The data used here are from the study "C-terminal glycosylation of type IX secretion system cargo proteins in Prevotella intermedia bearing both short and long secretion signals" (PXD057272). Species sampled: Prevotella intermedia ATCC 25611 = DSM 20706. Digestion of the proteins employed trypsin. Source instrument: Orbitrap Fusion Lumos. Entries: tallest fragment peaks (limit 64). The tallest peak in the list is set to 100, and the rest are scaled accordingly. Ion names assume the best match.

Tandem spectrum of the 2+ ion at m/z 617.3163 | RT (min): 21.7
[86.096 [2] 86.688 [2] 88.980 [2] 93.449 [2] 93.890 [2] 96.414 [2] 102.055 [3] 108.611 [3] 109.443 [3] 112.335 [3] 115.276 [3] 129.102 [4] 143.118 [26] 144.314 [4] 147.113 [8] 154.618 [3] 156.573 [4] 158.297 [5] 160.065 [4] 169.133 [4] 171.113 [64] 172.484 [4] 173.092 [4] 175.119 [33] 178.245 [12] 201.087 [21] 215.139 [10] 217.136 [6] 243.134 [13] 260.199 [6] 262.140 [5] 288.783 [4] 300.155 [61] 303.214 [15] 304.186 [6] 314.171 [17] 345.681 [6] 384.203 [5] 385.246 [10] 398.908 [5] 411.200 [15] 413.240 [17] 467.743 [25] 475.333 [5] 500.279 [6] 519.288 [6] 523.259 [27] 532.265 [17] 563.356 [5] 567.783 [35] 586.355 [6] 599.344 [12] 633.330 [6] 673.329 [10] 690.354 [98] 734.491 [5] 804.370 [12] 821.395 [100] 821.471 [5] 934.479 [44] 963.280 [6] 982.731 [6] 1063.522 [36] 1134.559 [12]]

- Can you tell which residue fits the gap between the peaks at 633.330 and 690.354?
  Taking the difference yields 57.024, in agreement with glycine (G), residue mass 57.021.

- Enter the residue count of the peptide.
  11 residues in total.

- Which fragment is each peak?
  86.096 → imm. L/I
102.055 → imm. E
143.118 → a2
171.113 → b2
173.092 → int(AE-CO)
175.119 → y1
201.087 → int(AE)
215.139 → int(EL-CO)
243.134 → int(EL)
300.155 → b3
303.214 → y2
314.171 → int(AEL)
345.681 → y6++
385.246 → a4
411.200 → y7++
413.240 → b4
467.743 → y8++
519.288 → y4
523.259 → y9-H2O++
532.265 → y9++
567.783 → y10++
633.330 → y5
673.329 → y6-NH3
690.354 → y6
804.370 → y7-NH3
821.395 → y7
934.479 → y8
1063.522 → y9
1134.559 → y10

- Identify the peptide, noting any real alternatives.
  {"VAELMGNSEKR": "99%"}

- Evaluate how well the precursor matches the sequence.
  Error -0.2 ppm vs. calculated m/z 617.3164.

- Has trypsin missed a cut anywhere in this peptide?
  The sequence shows 1: after K10.

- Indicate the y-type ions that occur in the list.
  y1, y2, y4, y5, y6, y7, y8, y9 and y10.

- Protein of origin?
  Transporter (CTM62_03300, A0A2D3L5V1), residues 368 to 378 (not unique: other genes encoding it, 10).